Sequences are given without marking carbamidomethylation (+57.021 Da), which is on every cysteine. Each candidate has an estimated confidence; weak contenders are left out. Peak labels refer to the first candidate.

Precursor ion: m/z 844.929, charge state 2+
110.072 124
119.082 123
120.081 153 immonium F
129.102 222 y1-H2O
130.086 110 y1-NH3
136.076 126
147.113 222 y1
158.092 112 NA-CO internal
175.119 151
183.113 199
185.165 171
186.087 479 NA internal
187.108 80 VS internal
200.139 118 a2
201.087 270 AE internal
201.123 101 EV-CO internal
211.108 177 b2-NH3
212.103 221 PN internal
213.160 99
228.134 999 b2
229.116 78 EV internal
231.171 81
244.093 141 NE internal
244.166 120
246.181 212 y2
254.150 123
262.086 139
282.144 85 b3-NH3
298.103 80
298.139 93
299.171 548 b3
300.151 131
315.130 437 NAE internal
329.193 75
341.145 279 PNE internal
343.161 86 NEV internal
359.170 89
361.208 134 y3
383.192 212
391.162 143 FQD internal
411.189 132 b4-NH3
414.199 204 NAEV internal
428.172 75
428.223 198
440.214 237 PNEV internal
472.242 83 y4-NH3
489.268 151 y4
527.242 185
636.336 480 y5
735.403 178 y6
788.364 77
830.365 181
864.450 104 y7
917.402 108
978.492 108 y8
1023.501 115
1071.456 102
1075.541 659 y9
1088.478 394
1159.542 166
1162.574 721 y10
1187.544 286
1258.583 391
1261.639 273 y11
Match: INAEVSPNEVFQDVK
Probability correct: 99%
Mods: none
Formula: C74H117N19O26
Intensity explained: 66%
Observed mass: 1687.843 Da
Order not shown by the fragments: I1-N2

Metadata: Organisms in this study: Spodoptera frugiperda and Trichoplusia ni. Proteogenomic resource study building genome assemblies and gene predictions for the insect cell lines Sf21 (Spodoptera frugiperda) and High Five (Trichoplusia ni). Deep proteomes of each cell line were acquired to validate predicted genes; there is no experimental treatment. Enzyme used for proteolysis: trypsin. Fragment m/z values are singly charged equivalents where a charge could be assigned, and as recorded otherwise.